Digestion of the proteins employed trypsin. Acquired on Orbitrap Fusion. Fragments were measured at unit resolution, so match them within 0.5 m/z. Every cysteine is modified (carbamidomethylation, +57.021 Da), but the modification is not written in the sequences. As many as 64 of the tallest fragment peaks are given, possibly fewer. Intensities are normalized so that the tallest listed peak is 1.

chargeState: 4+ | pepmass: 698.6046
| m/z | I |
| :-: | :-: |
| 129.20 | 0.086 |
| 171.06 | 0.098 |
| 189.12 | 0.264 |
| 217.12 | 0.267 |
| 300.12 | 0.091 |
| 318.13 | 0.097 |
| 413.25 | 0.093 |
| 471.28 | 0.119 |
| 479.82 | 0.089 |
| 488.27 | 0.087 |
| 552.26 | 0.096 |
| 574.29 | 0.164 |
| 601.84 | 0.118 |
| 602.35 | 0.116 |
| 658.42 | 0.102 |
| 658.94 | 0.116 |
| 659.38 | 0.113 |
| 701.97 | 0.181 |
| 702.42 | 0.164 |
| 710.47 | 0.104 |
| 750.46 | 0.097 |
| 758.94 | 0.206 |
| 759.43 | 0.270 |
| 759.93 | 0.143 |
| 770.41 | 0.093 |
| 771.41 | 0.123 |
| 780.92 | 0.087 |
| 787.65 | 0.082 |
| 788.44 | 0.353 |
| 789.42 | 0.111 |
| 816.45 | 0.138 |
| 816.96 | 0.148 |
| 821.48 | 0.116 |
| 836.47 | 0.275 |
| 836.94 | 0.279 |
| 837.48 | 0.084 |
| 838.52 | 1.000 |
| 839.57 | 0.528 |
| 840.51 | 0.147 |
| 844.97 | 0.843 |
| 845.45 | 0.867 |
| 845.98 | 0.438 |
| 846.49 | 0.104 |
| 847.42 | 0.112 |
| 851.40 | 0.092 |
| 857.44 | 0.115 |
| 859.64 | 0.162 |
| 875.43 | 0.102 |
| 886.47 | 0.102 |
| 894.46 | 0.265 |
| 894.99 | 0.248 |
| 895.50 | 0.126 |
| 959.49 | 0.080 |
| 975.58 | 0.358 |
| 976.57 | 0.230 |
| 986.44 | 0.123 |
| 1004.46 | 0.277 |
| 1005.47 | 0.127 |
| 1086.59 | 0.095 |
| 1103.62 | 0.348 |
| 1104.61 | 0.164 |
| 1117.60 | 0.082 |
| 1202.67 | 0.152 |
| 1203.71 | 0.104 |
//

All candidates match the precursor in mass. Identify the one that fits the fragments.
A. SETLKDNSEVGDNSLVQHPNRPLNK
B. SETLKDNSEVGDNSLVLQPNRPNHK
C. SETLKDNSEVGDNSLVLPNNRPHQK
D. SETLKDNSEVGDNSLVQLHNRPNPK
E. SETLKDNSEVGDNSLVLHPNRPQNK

Option: A; peptide: SETLKDNSEVGDNSLVQHPNRPLNK.

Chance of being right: 99%
Fragment annotation: 189.12 is a2, 217.12 is b2, 300.12 is b3-H2O, 318.13 is b3, 413.25 is b4-H2O, 471.28 is y4, 488.27 is y8^2+, 552.26 is b10^2+ or y9^2+, 601.84 is y10^2+, 658.42 is y11^2+, 701.97 is y12^2+, 758.94 is y13^2+, 770.41 is b7-H2O, 771.41 is b7-NH3, 788.44 is b7, 789.42 is b7 13C, 816.45 is y14^2+, 821.48 is y7-NH3, 838.52 is y7, 839.57 is y7 13C, 844.97 is y15^2+ or b16^2+, 847.42 is a8, 857.44 is b8-H2O, 875.43 is b8, 894.46 is y16^2+, 959.49 is y17^2+, 975.58 is y8, 976.57 is y8 13C, 986.44 is b9-H2O, 1004.46 is b9, 1005.47 is b9 13C, 1086.59 is y9-NH3 or b10-NH3, 1103.62 is y9, 1104.61 is y9 13C, 1202.67 is y10, 1203.71 is y10 13C